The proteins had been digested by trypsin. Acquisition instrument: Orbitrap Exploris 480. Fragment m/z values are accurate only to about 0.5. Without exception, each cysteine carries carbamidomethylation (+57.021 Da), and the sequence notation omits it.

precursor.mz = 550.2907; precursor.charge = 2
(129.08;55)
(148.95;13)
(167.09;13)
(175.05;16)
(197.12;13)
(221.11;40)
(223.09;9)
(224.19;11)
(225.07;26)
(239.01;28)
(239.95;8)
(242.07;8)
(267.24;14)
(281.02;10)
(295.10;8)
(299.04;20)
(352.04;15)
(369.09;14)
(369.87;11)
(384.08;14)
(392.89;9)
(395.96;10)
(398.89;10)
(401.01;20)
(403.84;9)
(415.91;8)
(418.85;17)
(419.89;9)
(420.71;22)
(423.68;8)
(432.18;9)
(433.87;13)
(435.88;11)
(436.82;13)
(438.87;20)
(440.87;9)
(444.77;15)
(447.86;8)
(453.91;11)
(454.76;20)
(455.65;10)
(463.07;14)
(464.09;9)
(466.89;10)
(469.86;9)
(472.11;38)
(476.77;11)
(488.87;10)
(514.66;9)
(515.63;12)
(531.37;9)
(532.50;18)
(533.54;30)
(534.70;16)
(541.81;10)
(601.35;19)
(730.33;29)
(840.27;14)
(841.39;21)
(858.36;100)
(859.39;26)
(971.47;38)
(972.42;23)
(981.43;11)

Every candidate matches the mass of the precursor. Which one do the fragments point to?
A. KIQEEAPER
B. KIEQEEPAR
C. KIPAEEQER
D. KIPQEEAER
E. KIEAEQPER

Option A. The number of matched b and y ions is 11 for A, 7 for B, 8 for C, 8 for D and 7 for E.

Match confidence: near certain, 99%
Marked peaks: 175.05 (y1 +R) | 472.11 (y4 +APE) | 601.35 (y5 +E) | 730.33 (y6 +E) | 858.36 (y7 +Q) | 971.47 (y8 +I) | 242.07 (b2 +KI) | 224.19 (b2-H2O) | 225.07 (b2-NH3) | 859.39 (y7 isotope) | 972.42 (y8 isotope)